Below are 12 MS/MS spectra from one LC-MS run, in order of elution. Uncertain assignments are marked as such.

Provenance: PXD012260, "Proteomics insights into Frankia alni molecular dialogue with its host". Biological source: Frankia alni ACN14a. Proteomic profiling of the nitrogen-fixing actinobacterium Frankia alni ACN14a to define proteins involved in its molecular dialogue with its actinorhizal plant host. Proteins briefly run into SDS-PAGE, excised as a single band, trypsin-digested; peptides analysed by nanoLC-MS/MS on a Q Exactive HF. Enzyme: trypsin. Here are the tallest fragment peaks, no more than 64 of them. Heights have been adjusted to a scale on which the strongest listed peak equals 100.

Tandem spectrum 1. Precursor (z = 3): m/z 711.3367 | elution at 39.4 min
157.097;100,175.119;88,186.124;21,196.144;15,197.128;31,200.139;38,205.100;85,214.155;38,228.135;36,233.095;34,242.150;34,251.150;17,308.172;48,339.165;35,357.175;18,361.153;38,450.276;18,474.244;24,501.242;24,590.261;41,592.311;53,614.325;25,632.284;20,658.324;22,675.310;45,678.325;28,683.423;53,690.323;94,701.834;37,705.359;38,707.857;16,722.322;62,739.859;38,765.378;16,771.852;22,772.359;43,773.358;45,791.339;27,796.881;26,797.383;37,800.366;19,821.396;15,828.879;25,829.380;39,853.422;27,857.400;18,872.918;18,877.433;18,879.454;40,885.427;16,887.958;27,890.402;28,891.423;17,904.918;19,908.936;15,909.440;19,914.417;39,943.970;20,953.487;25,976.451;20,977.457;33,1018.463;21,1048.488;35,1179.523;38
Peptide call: VADAMAASAGGGSGLGGPAMGGPDR at M+2 90%
Matched intensity: 12%
Bond coverage: 7 of 24
Protein match: Uncharacterized protein (FRAAL2218, Q0RNL9)
Protein's organism: Frankia alni
Order taken from the database: V1-A4, M5-L15, P18-A19, G21-D24
Fragment ions:
- y1, 175.119
- y10, 914.417
- b4-H2O, 339.165
- y5, 501.242
- y6, 632.284
- y8, 800.366
- b4, 357.175
- y9, 857.400

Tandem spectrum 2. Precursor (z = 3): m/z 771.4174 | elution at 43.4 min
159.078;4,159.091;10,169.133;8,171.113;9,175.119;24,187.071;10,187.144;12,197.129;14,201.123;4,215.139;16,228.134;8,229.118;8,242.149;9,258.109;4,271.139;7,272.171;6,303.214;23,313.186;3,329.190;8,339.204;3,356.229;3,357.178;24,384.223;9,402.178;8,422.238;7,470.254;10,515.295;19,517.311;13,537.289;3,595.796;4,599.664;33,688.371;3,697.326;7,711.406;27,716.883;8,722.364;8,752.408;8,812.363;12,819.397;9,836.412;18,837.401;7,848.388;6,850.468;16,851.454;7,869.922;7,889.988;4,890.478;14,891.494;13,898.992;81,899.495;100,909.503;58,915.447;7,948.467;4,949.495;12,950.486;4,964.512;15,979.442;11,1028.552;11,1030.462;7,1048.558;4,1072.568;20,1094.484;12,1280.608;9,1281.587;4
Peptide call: AALGAMPPVAGPPAPARPGDGLTAR at M+1 90%
Matched intensity: 40%
Bond coverage: 10 of 24
Protein match: Two-component system regulator (FRAAL1659, Q0RQ63)
Protein's organism: Frankia alni
Order taken from the database: A1-L3, P8-V9, P12-D20, G21-A24
Fragment ions:
- y19^2 13C, 899.495
- y19^2, 898.992
- y1, 175.119
- y18^2, 850.468
- y20^2, 964.512
- y19-NH3^2, 890.478
- y5, 517.311
- y22^2, 1028.552
- ALG internal, 242.149
- b5, 384.223
- VAG internal, 228.134
- y15^2, 716.883
- y3-H2O, 329.190
- y16^2, 752.408
- PPVAG internal, 422.238
- y19-H2O^2, 889.988
- y14^2, 688.371
- b4, 313.186
- a5, 356.229

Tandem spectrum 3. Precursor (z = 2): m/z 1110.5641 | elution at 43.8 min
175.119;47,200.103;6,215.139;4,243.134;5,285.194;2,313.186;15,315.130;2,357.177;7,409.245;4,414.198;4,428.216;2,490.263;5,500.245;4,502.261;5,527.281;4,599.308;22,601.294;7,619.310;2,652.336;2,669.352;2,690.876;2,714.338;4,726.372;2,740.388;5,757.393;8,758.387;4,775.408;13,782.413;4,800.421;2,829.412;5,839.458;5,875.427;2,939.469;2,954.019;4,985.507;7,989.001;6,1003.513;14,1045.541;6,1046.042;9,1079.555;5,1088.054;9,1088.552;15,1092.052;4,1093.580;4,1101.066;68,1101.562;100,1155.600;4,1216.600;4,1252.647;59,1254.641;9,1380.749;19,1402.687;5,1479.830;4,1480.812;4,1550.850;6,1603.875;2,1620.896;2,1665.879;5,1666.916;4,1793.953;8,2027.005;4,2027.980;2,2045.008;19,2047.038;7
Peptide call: ELVGASGSVTTVDIDREVTDR at M+1 99%
Matched intensity: 57%
Bond coverage: 10 of 20
Protein match: Protein-L-isoaspartate O-methyltransferase (FRAAL2702, Q0RMA4)
Protein's organism: Frankia alni
Order taken from the database: G4-A5, S6-V9, T10-D13, I14-D15, V18-D20
Fragment ions:
- parent-H2O^2 13C, 1101.562
- parent-H2O^2, 1101.066
- y1, 175.119
- b20, 2045.008
- y8, 1003.513
- y6, 775.408
- y20^2 13C, 1046.042
- y6-H2O, 757.393
- y8-H2O, 985.507
- y5-H2O, 601.294
- y19^2, 989.001
- y20^2, 1045.541
- b2, 243.134
- y12-NH3, 1402.687
- y4, 490.263
- y6-NH3, 758.387
- a2, 215.139
- DIDR internal, 500.245
- b13, 1216.600
- b20-H2O, 2027.005
- b9-H2O, 782.413
- y18^2, 939.469
- b20-NH3, 2027.980
- y16^2, 875.427
- b9, 800.421
- y5, 619.310

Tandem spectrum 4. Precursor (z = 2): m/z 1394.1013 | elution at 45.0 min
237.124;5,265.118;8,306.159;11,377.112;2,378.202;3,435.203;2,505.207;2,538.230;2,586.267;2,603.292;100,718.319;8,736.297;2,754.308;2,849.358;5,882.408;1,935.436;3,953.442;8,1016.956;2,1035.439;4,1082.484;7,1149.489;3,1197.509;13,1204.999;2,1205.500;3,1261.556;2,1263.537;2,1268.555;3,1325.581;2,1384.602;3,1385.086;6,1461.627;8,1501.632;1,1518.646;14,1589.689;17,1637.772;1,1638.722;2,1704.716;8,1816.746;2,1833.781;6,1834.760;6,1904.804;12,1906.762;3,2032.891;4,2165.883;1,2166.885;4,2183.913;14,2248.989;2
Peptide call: TYIC(cam)SEKAEDAGPTNNWMDPAEMR at M+1 99%
Matched intensity: 96%
Bond coverage: 18 of 23
Protein match: Phosphoenolpyruvate carboxykinase [GTP] (pckG, Q0RCJ7)
Protein's organism: Frankia alni
Order taken from the database: T1-Y2, S5-E6, P13-T14, P20-A21, M23-R24
Fragment ions:
- y5, 603.292
- y14, 1589.689
- b19, 2183.913
- y13, 1518.646
- b10, 1197.509
- y17, 1904.804
- y2, 306.159
- y6, 718.319
- y12, 1461.627
- b2, 265.118
- y15, 1704.716
- b8, 953.442
- b9, 1082.484
- y16, 1833.781
- parent-NH3^2, 1385.086
- y7, 849.358
- a2, 237.124
- y8, 1035.439
- b19-NH3, 2166.885
- y18, 2032.891
- b8-H2O, 935.436
- parent-H2O^2, 1384.602
- b11, 1268.555
- y9, 1149.489
- y21^2 13C, 1205.500
- b3, 378.202
- y22^2, 1261.556
- y3, 435.203
- y10, 1263.537
- y20, 2248.989
- y18^2, 1016.956
- b6, 754.308
- y5-NH3, 586.267
- b6-H2O, 736.297
- C(cam)SE internal, 377.112
- y16-NH3, 1816.746
- y21^2, 1204.999
- b12, 1325.581
- b4, 538.230
- C(cam)SEK internal, 505.207
- b7, 882.408
- y13-NH3, 1501.632
- b19-H2O, 2165.883

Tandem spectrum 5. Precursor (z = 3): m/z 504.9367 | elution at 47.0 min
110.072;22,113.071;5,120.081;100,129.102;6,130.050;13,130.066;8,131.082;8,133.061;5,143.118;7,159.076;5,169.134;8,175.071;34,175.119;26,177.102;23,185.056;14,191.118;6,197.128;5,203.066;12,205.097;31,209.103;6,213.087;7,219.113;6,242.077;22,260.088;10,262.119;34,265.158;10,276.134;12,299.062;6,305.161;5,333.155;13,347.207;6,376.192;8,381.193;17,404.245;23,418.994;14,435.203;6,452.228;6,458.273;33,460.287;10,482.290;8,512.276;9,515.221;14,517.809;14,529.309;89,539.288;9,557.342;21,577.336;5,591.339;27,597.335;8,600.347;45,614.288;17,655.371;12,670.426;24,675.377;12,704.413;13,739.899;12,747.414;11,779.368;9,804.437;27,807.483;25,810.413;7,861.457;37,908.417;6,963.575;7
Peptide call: DSGAFAGVHLVPVSR at M+1 99%
Matched intensity: 45%
Bond coverage: 10 of 14
Protein match: Methylenetetrahydrofolate reductase (FRAAL3686, Q0RJI3)
Protein's organism: Frankia alni
Order taken from the database: D1-S2, G7-V8, P12-S14
Fragment ions:
- immonium F, 120.081
- a2, 175.071
- y4, 458.273
- y11^2, 591.339
- y1, 175.119
- y7, 807.483
- y6, 670.426
- y7^2, 404.245
- b3-H2O, 242.077
- immonium H, 110.072
- y5, 557.342
- b2-H2O, 185.056
- y10^2, 517.809
- y13^2, 655.371
- GAF internal, 276.134
- b2, 203.066
- b3, 260.088
- y9^2, 482.290
- VP-CO internal, 169.134
- y9, 963.575
- AF internal, 219.113
- AF-CO internal, 191.118
- VP internal, 197.128

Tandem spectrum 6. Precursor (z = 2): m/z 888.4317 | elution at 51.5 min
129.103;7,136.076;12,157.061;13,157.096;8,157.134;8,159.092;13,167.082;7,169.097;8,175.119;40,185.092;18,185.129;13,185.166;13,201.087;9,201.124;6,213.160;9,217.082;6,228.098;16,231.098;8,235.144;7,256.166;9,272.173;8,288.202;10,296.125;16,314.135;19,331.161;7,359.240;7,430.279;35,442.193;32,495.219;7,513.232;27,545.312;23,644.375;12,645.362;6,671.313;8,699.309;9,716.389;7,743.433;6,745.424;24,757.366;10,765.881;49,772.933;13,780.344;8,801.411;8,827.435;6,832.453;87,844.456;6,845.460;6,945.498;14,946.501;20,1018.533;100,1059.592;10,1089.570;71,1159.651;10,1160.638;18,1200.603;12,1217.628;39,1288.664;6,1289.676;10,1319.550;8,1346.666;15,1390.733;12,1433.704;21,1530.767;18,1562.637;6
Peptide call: SSAPSEQAWSTVDAALR 99%
Matched intensity: 75%
Bond coverage: 15 of 16
Protein match: ANTAR domain-containing protein (FRAAL6040, Q0RD10)
Protein's organism: Frankia alni
Cleavage: one end was not made by the enzyme
Order taken from the database: none
Fragment ions:
- y9, 1018.533
- y8, 832.453
- y10, 1089.570
- y14^2, 765.881
- y1, 175.119
- y11, 1217.628
- y4, 430.279
- PSEQ internal, 442.193
- PSEQA internal, 513.232
- y7, 745.424
- y5, 545.312
- y13, 1433.704
- PSE internal, 314.135
- PS internal, 185.092
- y14, 1530.767
- PSE-H2O internal, 296.125
- b3-H2O, 228.098
- y12, 1346.666
- AL internal, 185.129
- b2-H2O, 157.061
- immonium W, 159.092
- y11-NH3, 1200.603
- y6, 644.375
- y2, 288.202
- y14-NH3^2, 757.366
- PSEQAW internal, 699.309
- AAL internal, 256.166
- PS-CO internal, 157.096
- y15^2, 801.411
- AL-CO internal, 157.134
- AP internal, 169.097
- PS-H2O internal, 167.082
- y3, 359.240
- SE internal, 217.082
- TV internal, 201.124

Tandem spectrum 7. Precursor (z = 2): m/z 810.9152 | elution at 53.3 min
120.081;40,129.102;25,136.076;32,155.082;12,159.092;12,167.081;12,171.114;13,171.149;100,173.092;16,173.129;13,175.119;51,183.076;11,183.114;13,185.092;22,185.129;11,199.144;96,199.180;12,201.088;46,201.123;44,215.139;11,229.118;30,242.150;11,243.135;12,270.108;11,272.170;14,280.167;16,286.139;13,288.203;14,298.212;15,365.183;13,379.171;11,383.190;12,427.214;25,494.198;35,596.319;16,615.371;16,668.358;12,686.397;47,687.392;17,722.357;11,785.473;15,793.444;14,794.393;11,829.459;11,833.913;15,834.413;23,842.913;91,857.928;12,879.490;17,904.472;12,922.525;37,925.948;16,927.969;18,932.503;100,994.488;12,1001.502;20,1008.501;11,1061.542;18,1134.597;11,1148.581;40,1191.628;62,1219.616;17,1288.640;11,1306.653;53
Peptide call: EALSASEPATLMFPR at M+1 99%
Matched intensity: 27%
Bond coverage: 8 of 14
Protein match: Adenylate cyclase (FRAAL6555, Q0RBK6)
Protein's organism: Frankia alni
Order taken from the database: E1-A2, P8-F13
Fragment ions:
- y8, 932.503
- y12, 1306.653
- y1, 175.119
- b2, 201.088
- y10, 1148.581
- immonium F, 120.081
- y9, 1061.542
- y11, 1219.616
- a2, 173.092
- y2, 272.170
- b4-H2O, 383.190
- y12-H2O, 1288.640
- b2-H2O, 183.076

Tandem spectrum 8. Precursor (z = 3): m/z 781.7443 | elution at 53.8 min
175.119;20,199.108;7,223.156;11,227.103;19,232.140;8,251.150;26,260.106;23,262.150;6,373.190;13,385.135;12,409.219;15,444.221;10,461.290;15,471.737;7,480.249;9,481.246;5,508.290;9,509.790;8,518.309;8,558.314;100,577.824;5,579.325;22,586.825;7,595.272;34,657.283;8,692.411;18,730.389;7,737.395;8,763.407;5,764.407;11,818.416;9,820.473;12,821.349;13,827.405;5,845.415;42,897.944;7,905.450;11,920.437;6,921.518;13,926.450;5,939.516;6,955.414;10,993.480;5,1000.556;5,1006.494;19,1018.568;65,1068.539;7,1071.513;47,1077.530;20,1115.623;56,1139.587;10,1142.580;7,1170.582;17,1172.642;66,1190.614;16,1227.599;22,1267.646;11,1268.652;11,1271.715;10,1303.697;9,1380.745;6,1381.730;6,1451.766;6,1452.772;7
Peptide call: HLPIGPDDPEVGPPTQLAVFSR at M+1 99%
Matched intensity: 71%
Bond coverage: 18 of 21
Protein match: Small RNA 2'-O-methyltransferase (FRAAL0279, Q0RTY9)
Protein's organism: Frankia alni
Order taken from the database: H1-L2, P3-I4, P6-D7
Fragment ions:
- y10^2, 558.314
- y11, 1172.642
- y9, 1018.568
- y10, 1115.623
- b10, 1071.513
- b8, 845.415
- PIGPDD internal, 595.272
- b2, 251.150
- y5, 579.325
- b12, 1227.599
- y1, 175.119
- PE internal, 227.103
- y6, 692.411
- b11, 1170.582
- y3, 409.219
- b4, 461.290
- y8, 921.518
- GPDD internal, 385.135
- y7, 820.473
- a2, 223.156
- y12, 1271.715
- y4, 508.290
- PIGPD internal, 480.249
- b5, 518.309
- y9^2, 509.790
- b9^2, 471.737
- PT internal, 199.108
- a11, 1142.580
- y11^2, 586.825
- b7, 730.389
- y2, 262.150
- b8-H2O, 827.405
- y11-H2O^2, 577.824
- y9-H2O, 1000.556

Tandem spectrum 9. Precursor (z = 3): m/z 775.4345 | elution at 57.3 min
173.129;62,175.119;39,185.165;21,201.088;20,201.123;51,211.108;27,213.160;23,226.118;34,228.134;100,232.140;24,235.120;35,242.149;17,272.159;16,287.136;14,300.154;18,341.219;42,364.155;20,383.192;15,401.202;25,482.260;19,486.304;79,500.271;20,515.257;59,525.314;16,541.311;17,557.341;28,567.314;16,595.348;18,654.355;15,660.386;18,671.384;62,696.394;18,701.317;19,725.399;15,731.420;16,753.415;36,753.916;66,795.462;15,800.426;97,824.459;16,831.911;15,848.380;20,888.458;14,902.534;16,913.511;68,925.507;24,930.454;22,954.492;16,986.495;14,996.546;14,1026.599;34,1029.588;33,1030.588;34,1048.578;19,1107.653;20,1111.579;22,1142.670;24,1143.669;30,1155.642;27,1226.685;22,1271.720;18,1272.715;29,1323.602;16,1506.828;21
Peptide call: VQLVVYDPHELGAGLAGFAPLR at M+2 90%
Matched intensity: 35%
Bond coverage: 9 of 21
Protein match: FtsK domain-containing protein (FRAAL2279, Q0RNG0)
Protein's organism: Frankia alni
Order taken from the database: V1-Q2, V4-D7, P8-H9, G12-L15, G17-L21
Fragment ions:
- b2, 228.134
- b7-NH3, 800.426
- y15^2 13C, 753.916
- b3, 341.219
- y1, 175.119
- y15^2, 753.415
- y11 13C, 1030.588
- y11, 1029.588
- y12 13C, 1143.669
- y13 13C, 1272.715
- b2-NH3, 211.108
- y12, 1142.670
- y13, 1271.720
- y6, 660.386
- ELG internal, 300.154
- LGA internal, 242.149
- y7, 731.420

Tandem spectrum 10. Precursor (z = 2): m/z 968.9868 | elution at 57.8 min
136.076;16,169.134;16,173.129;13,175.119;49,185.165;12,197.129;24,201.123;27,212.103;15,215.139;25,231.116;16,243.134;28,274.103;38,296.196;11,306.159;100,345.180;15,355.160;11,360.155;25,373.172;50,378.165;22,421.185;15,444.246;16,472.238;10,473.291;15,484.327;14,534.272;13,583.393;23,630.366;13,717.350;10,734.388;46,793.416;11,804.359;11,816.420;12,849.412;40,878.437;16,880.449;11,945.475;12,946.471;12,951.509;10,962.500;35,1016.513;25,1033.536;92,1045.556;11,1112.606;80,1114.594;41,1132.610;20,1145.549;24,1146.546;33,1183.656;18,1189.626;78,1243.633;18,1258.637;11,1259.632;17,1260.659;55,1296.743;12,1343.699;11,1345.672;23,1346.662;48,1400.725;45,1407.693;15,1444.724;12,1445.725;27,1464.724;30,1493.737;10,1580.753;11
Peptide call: VTGDVGM(ox)AGVAIDSILDMR at M+1 99%
Matched intensity: 58%
Bond coverage: 15 of 18
Protein match: methylmalonyl-CoA mutase (mutB, Q0RFZ8)
Protein's organism: Frankia alni
Order taken from the database: V1-T2, G3-D4, S14-I15
Fragment ions:
- y2, 306.159
- y9, 1033.536
- y11, 1189.626
- y12, 1260.659
- b4, 373.172
- y1, 175.119
- y6, 734.388
- y14-CH4SO, 1400.725
- y10-H2O, 1114.594
- y7, 849.412
- TGD internal, 274.103
- y8, 962.500
- y14, 1464.724
- b2, 201.123
- y9-NH3, 1016.513
- y10, 1132.610
- y12-NH3, 1243.633
- a5, 444.246
- y13, 1407.693
- a4, 345.180
- y3, 421.185
- y4, 534.272
- a2, 173.129
- y8-NH3 13C, 946.471
- y8-NH3, 945.475
- b4-H2O, 355.160
- b9, 804.359
- y13-CH4SO, 1343.699
- b5, 472.238

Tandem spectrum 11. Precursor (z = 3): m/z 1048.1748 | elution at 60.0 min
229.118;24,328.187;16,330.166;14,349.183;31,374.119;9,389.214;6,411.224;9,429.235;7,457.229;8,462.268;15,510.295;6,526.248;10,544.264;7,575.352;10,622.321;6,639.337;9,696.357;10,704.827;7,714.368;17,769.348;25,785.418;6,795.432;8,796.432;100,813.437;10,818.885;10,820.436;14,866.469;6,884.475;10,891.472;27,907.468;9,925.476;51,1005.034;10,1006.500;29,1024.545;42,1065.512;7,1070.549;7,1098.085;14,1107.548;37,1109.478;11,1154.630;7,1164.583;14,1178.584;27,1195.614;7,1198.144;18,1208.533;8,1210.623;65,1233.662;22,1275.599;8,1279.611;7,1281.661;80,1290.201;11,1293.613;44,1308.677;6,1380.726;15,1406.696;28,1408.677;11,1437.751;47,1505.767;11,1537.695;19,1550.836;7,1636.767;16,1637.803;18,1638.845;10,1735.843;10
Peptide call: TDLVNAGAHWVDEEVVIDATDANMLISSR at M+1 99%
Matched intensity: 40%
Bond coverage: 18 of 28
Protein match: Intracellular proteinase with glutamine amidotransferase-like domain (Partial match) (FRAAL5336, Q0REY3)
Protein's organism: Frankia alni
Order taken from the database: T1-L3, N5-W10, N23-M24, S27-R29
Fragment ions:
- y12, 1293.613
- y10, 1107.548
- y3, 349.183
- y9, 1006.500
- y13, 1406.696
- y11, 1178.584
- y8, 891.472
- b14^2, 769.348
- b14, 1537.695
- b15, 1636.767
- DLV internal, 328.187
- y4, 462.268
- y7, 820.436
- b11, 1164.583
- b3, 330.166
- y14, 1505.767
- y5, 575.352
- b16, 1735.843
- b15^2, 818.885
- b5-NH3, 526.248
- b4-H2O, 411.224
- DEE internal, 374.119
- EEVV internal, 457.229
- y12-H2O, 1275.599
- b4, 429.235
- b10, 1065.512
- b13^2, 704.827
- b12, 1279.611

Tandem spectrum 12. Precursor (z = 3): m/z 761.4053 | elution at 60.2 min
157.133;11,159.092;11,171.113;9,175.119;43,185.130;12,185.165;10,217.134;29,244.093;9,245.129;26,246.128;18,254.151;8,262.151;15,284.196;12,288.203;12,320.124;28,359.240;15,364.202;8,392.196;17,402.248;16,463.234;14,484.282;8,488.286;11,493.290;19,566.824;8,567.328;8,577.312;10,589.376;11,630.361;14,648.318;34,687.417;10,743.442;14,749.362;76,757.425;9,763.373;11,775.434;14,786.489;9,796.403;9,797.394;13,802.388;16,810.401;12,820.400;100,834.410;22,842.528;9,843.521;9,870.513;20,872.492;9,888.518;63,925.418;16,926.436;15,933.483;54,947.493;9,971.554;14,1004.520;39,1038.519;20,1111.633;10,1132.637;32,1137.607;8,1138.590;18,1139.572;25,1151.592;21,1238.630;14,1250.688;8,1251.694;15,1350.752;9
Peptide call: C(cam)LPGVVDAVGDQVEVLLDGGIR at M+1 80%
Fragment ions:
- y1, 175.119
- a2, 246.128
- y4, 402.248
- y9, 971.554
- y6, 630.361
- y7, 743.442
- y2, 288.203
- y19-NH3^2, 947.493